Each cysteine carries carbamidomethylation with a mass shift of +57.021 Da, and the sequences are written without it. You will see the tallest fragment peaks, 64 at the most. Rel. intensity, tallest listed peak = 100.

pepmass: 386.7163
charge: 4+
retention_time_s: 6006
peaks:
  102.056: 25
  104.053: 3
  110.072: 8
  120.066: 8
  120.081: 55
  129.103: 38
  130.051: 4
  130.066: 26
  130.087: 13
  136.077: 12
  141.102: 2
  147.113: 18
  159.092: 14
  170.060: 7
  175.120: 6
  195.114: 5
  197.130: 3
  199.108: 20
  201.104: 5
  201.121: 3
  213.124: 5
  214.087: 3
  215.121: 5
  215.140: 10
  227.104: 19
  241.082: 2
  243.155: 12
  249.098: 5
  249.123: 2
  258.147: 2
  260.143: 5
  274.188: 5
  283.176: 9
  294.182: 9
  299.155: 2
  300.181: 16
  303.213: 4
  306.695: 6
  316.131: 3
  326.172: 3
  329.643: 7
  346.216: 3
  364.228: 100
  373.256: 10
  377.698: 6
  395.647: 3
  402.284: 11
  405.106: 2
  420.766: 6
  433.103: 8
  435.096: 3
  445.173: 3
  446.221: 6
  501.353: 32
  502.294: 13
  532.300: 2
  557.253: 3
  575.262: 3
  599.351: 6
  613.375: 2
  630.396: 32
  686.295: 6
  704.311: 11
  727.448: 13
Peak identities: 102.056 Imm-E, 104.053 Imm-M, 129.103 y1-H2O, 130.087 y1-NH3, 147.113 y1, 159.092 Imm-W, 199.108 internal PE-CO, 227.104 internal PE, 243.155 y6+++, 260.143 b2, 303.213 y2, 306.695 y5-H2O++, 316.131 internal WE, 326.172 internal PEV, 364.228 y6++, 402.284 y3, 420.766 y7++, 445.173 internal WEE, 446.221 b3, 501.353 y4, 557.253 b4-H2O, 575.262 b4, 613.375 y5-NH3, 630.396 y5, 686.295 b5-H2O, 704.311 b5, 727.448 y6
Plausible peptides:
- KMWEELPEVVRK (confident)
Elemental formula: C70H114N18O19S | Calculated monoisotopic mass: 1542.8228 Da | Mass error: +8.6 ppm | Bonds covered: 10 of 11 | Source protein: D-beta-hydroxybutyrate dehydrogenase, mitochondrial (BDH1, Q02338) | Location: 259-270 | Organism: Homo sapiens | Measured neutral mass: 1542.836 Da | Order taken from the database: K1-M2

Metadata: The sample was obtained from Homo sapiens. The sample: method: Q Exactive, LC-MS/MS. The digestion used trypsin. Precursors were fragmented using HCD.